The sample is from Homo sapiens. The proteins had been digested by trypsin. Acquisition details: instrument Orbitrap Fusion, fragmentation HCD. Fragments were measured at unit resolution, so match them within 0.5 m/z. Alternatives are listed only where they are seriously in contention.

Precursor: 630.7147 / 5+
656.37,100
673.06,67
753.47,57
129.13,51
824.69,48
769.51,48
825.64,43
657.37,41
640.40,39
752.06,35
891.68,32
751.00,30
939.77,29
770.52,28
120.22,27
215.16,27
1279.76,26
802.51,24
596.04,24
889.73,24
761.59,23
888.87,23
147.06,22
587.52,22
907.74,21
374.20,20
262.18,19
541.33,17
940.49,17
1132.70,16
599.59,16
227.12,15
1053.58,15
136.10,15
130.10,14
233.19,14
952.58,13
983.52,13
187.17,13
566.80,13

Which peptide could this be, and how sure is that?
ARALEDLVDFKELFSAPGHTEESMTIDK [0.99]

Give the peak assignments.
120.22 (F immonium), 129.13 (y1-18), 147.06 (y1), 262.18 (y2), 541.33 (b5), 596.04 (y10(2+)), 656.37 (b6), 657.37 (b6 iso1), 673.06 (y12(2+)), 751.00 (b13(2+)), 752.06 (y14(2+)), 761.59 (y20(3+)), 769.51 (b7), 770.52 (b7 iso1), 824.69 (b14(2+)), 952.58 (y8), 983.52 (b9), 1053.58 (y9), 1132.70 (y20-18(2+))

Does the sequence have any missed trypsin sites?
Number missed: 2, directly after R2 and K11.

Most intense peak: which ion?
The peak at m/z 656.37 is assigned to b6, which represents the first 6 residues (ARALED), charge 1+.